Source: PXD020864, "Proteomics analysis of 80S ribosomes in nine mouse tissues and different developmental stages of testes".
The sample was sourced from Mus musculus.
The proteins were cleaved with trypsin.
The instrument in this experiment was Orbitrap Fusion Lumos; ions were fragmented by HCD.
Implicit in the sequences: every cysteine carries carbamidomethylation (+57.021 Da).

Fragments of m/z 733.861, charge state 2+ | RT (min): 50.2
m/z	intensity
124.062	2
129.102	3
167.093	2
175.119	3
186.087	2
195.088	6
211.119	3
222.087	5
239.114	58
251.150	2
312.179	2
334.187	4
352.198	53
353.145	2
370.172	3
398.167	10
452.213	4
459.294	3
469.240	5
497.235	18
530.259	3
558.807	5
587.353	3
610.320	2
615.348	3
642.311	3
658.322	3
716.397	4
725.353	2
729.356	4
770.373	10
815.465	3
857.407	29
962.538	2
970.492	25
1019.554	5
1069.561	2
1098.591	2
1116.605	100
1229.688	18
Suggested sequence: [Gln->pyro-Glu]-QTANVLSGACGLHR - near certain
Modified residues: cyclisation to pyroglutamate on the N-terminus
Theoretical neutral mass: 1465.7096 Da
Backbone bonds with an ion: 7 of 13
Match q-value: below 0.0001
Protein: Acyl-coenzyme A synthetase ACSM2, mitochondrial (Acsm2, Q8K0L3)
Residues: 92-105
Neutral mass: 1465.707 Da
Peak identities: 175.12 y1, 312.18 y2, 370.17 a4, 398.17 b4, 469.24 a5, 497.24 b5, 610.32 b6, 642.31 y5, 725.35 p-NH3 2+, 770.37 y7, 857.41 y8, 970.49 y9, 1069.56 y10
Probably co-isolated: THLPGFVEQAGALK, charge 2, m/z 734.40; its peaks: 239.11 b2, 352.20 b3, 459.29 y5, 587.35 y6, 716.40 y7, 815.47 y8, 962.54 y9, 1019.55 y10, 1116.61 y11, 1229.69 y12